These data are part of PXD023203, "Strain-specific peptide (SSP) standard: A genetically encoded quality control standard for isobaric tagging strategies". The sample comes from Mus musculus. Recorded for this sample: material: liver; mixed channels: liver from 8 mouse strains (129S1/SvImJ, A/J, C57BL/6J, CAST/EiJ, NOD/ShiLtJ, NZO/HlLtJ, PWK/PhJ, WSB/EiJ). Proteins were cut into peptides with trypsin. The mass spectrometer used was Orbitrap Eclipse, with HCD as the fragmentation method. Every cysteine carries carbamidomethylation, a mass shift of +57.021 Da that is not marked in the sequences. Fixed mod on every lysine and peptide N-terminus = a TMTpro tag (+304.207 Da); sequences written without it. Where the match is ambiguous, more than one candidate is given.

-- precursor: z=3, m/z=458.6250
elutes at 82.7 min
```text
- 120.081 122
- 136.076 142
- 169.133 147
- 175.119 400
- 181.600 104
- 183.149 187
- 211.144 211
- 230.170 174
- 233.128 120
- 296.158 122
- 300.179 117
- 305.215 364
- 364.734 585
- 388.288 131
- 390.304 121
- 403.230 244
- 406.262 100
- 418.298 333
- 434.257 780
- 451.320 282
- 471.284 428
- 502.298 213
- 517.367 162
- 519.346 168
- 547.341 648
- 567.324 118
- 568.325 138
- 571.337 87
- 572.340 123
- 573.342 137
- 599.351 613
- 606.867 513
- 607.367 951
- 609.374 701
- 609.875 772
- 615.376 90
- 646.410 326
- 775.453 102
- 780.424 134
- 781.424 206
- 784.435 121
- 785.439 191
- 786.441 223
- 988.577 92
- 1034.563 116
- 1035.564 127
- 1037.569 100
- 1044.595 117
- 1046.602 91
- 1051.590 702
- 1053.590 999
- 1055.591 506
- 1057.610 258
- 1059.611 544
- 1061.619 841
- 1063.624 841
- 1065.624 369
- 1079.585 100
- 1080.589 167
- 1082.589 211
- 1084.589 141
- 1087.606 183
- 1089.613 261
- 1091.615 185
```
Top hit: not identified